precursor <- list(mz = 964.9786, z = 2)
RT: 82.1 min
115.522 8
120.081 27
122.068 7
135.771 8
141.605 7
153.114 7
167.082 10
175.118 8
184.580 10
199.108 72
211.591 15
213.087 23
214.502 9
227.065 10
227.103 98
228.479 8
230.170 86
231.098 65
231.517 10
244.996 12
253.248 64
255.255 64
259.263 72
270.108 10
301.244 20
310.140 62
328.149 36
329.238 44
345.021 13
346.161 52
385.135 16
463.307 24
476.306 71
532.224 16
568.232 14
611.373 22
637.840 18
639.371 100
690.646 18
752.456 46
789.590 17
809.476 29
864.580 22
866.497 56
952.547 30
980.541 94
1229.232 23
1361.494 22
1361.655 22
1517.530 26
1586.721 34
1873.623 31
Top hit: (tmt)-VFYLGGNPETEFPET (0.99)
PTMs: a TMT 6/10/11-plex tag on the N-terminus
Formula: C87[13C]4H130N17[15N]O28
Calculated mass: 1927.9406 Da
Precursor error: +1.0 ppm
Share of listed intensity explained: 46%
Cleavages seen: 8 of 14
Observed mass: 1927.943 Da
Cleavage: one end was not made by the enzyme
Order not shown by the fragments: P8-F12, P13-T15
Fragment matches:
- imm. F, 120.081
- whole tag, 230.170
- y2-H2O+, 231.098
- a1+, 301.244
- y3-H2O+, 328.149
- b1+, 329.238
- y3+, 346.161
- b2+, 476.306
- a3+, 611.373
- b3+, 639.371
- b4+, 752.456
- b5+, 809.476
- b6+, 866.497
- a7+, 952.547
- b7+, 980.541

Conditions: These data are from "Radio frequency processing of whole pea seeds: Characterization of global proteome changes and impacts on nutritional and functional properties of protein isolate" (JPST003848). Origin (species): Lathyrus oleraceus subsp. oleraceus. Conditions of this sample: material: seed protein isolate. Peptides were produced with trypsin as the protease. Run on Q Exactive.